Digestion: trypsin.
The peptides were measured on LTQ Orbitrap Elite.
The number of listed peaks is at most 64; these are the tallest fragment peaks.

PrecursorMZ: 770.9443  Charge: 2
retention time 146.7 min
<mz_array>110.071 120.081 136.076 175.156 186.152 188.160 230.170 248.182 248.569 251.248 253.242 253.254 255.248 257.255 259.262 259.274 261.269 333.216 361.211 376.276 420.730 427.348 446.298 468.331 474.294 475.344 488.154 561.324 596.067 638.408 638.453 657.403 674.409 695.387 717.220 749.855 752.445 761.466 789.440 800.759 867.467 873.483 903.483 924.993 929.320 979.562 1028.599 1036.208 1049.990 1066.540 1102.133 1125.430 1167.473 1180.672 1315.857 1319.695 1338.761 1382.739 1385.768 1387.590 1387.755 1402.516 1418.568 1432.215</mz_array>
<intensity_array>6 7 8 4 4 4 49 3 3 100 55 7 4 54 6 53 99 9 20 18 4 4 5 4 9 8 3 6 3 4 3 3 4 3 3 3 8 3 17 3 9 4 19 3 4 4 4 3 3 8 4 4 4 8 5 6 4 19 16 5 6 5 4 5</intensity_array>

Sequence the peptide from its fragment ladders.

Neutral mass 1539.874 Da (precursor m/z 770.9443, 2+).

Stepping through the y ions from the C-terminus, beginning from water plus a proton (19.018):
y1 376.276: +357.258 = K(+229.16)
y2 475.344: +99.068 = V
y3 638.408: +163.064 = Y
y4 752.445: +114.037 = N
y5 867.467: +115.022 = D
y? 1180.672: +313.205 = an unresolved gap
Taking the last y ion from MH+ leaves 360.21 = M with the terminal +229.16

Reading from the N-terminal end, the b series starts at a proton (1.007):
b1 361.211: +360.204 = M with the terminal +229.16
b2 474.294: +113.083 = L/I
b3 561.324: +87.030 = S
b4 674.409: +113.085 = L/I
b5 789.440: +115.031 = D
b6 903.483: +114.043 = N
b7 1066.540: +163.057 = Y
From the last b ion to the whole peptide (MH+ - H2O): 456.33 = a gap, perhaps K(+229.16) + V

The peptide [TMT6plex]-MISLDNYVK[TMT6plex] is the match, with a theoretical mass of 1539.874 Da. The steps do not tell L from I, so the letters chosen there are not shown by the ladders.

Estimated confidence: 99%
What each peak is: 136.076 (Imm-Y), 230.170 (intact tag), 333.216 (a1), 361.211 (b1), 376.276 (y1), 446.298 (a2), 474.294 (b2), 475.344 (y2), 561.324 (b3), 638.408 (y3), 674.409 (b4), 752.445 (y4), 789.440 (b5), 867.467 (y5), 903.483 (b6), 1066.540 (b7), 1180.672 (y8)